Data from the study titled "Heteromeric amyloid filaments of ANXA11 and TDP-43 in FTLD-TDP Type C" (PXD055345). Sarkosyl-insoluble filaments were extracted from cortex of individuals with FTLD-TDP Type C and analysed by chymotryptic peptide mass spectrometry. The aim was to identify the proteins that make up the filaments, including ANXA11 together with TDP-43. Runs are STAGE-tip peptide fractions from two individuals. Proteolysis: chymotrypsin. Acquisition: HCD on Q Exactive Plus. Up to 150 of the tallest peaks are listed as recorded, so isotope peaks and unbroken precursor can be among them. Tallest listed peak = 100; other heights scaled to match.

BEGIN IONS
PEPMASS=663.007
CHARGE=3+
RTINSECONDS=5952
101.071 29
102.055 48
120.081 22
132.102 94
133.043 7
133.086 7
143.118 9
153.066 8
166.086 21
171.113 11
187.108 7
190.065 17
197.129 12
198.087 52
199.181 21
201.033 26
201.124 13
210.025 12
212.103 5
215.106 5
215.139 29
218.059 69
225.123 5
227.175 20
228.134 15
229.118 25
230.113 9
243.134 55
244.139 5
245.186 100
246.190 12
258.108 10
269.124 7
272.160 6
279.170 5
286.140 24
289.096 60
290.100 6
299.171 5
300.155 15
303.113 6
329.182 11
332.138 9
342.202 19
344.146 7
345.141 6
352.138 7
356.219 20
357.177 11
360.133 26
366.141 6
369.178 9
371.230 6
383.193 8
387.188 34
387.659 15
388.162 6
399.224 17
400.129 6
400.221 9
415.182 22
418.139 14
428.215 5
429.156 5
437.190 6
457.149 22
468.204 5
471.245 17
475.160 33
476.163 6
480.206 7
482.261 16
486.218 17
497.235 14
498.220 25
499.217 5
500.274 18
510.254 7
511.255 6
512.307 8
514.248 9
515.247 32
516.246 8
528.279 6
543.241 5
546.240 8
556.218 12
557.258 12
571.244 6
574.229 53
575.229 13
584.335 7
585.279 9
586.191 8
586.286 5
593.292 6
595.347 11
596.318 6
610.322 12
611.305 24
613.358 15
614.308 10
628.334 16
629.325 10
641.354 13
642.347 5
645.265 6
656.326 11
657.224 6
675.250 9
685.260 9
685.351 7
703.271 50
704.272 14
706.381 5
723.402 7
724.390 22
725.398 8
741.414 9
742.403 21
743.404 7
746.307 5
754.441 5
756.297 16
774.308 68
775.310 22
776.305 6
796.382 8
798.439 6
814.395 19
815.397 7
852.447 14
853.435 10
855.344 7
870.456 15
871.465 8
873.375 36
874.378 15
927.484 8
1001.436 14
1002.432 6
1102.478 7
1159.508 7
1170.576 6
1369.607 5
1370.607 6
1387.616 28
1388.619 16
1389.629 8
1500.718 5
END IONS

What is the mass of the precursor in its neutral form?
Computed: 1985.999 Da. Method: (m/z − 1.00728) × 3.

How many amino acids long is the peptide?
It has 19 residues.

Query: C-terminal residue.
L/I (leucine or isoleucine).

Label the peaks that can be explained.
132.102 y1 +L
245.186 y2 +I
218.059 b2 +GC[Carbamidomethyl]
289.096 b3 +A
360.133 b4 +A
475.160 b5 +D
574.229 b6 +V
703.271 b7 +E
774.308 b8 +A
873.375 b9 +V
1001.436 b10 +Q
1102.478 b11 +T
1159.508 b12 +G
1387.616 b14 +LD
227.175 y2-H2O
356.219 y3-H2O
457.149 b5-H2O
556.218 b6-H2O
685.260 b7-H2O
756.297 b8-H2O
1369.607 b14-H2O
190.065 a2
332.138 a4
258.108 int. AAD
272.160 int. TGL
286.140 int. ADV
299.171 int. AVQ
300.155 int. VEA
303.113 int. C[Carbamidomethyl]AA
329.182 int. VQT
342.202 int. LDL
344.146 int. DVE
357.177 int. AADV
387.188 int. TGLD
399.224 int. VEAV
400.221 int. AVQT
415.182 int. ADVE
418.139 int. C[Carbamidomethyl]AAD
428.215 int. EAVQ
471.245 int. DLLE
101.071 imm Q
102.055 imm E
133.043 imm C(cam)
246.190 y2 iso1
290.100 b3 iso1
476.163 b5 iso1
575.229 b6 iso1
704.272 b7 iso1
775.310 b8 iso1
874.378 b9 iso1
1002.432 b10 iso1
1370.607 b14-H2O iso1
1388.619 b14 iso1
1389.629 b14 iso2

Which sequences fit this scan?
GC[Carbamidomethyl]AADVEAVQTGLDLLEIL, 99%